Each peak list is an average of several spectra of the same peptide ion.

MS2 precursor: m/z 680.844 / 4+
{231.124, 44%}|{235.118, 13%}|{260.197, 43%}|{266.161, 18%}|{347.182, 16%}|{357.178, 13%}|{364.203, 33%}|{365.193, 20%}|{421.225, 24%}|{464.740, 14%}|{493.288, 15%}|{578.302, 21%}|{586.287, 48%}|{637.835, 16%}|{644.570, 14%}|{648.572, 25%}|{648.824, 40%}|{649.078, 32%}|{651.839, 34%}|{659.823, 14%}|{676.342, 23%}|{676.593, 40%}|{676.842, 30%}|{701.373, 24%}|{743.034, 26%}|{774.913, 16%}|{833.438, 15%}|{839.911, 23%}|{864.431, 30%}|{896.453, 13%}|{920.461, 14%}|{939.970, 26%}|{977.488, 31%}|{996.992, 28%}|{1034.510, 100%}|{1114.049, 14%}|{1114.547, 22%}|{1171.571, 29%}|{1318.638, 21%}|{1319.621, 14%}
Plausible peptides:
1) KHNLPHN(deam)SLNFVFHGGSGSTAQEIK (weak, 50%)
2) KHNLPHNSLN(deam)FVFHGGSGSTAQEIK (very weak, 30%)
3) KHN(deam)LPHNSLNFVFHGGSGSTAQEIK (very weak, 20%)
Same sequence; the site is what is uncertain.
Source protein: Fructose-bisphosphate aldolase class 2 (fbaA, P0AB71) | Residues: 252-276 | Organism: Escherichia coli
Peak identities (first sequence): y11 1034.510 | y12++ 586.287 | y2 260.197 | y24++++ 648.824 | precursor-NH3++++ 676.593 | b6++ 364.203 | y24++++ iso1 649.078 | y10 977.488 | precursor-NH3++++ iso1 676.842 | y12 1171.571 | y18++ 939.970 | y16++ 839.911 | precursor-H2O++++ 676.342 | y21++ 1114.547 | y13 1318.638 | int HNL 365.193 | b2 266.161 | y8 833.438 | b4 493.288 | y9 920.461 | y13++ 659.823 | y13 iso1 1319.621 | int PH 235.118 | y17++ 896.453

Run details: The sample comes from Escherichia coli. Fragmented using HCD.